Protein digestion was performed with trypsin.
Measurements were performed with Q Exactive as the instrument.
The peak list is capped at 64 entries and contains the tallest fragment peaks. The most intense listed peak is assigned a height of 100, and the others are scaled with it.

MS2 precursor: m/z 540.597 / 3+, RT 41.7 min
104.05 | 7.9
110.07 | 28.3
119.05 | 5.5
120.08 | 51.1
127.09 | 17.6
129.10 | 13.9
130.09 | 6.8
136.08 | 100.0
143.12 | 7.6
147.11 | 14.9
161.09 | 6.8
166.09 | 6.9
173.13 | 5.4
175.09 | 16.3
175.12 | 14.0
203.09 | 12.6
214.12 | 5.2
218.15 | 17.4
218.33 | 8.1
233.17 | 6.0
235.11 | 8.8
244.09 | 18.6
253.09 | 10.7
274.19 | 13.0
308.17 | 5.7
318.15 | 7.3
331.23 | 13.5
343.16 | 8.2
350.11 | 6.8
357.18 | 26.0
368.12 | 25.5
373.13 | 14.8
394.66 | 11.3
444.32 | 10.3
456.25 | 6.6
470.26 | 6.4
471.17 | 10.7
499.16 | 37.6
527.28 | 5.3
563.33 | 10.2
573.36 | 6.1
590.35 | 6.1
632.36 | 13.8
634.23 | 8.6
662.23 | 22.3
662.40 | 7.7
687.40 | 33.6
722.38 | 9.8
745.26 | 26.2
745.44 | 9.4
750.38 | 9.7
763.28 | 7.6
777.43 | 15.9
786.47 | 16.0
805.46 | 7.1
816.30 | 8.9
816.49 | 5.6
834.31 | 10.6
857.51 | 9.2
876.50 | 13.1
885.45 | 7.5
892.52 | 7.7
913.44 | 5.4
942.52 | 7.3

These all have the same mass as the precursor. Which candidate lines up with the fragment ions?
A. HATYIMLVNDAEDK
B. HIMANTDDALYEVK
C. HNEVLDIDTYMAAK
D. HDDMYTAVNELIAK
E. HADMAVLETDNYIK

It's D: HDDMYTAVNELIAK. b and y ions matched: 1 for A, 1 for B, 2 for C, 14 for D and 1 for E.

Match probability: 99%
Peak assignments: {"imm M": 104.05, "imm H": 110.07, "y1-H2O": 129.10, "y1-NH3": 130.09, "imm Y": 136.08, "y1": 147.11, "internal-VN": 214.12, "y2": 218.15, "internal-NE": 244.09, "b2": 253.09, "y3": 331.23, "internal-VNE": 343.16, "b3-H2O": 350.11, "internal-NEL": 357.18, "b3": 368.12, "b6-H2O^2": 373.13, "y4": 444.32, "internal-VNEL": 456.25, "internal-NELI": 470.26, "a4": 471.17, "b4": 499.16, "y5": 573.36, "a5": 634.23, "b5": 662.23, "y6": 687.40, "b6-H2O": 745.26, "b6": 763.28, "y7": 786.47, "b7-H2O": 816.30, "b7": 834.31, "y8": 857.51}
Likely also present: AMVDVFLQR, 2+, precursor 539.79. Ions: y1 175.12, b2 203.09, y4 563.33, y5 662.40, y6 777.43, y7 876.50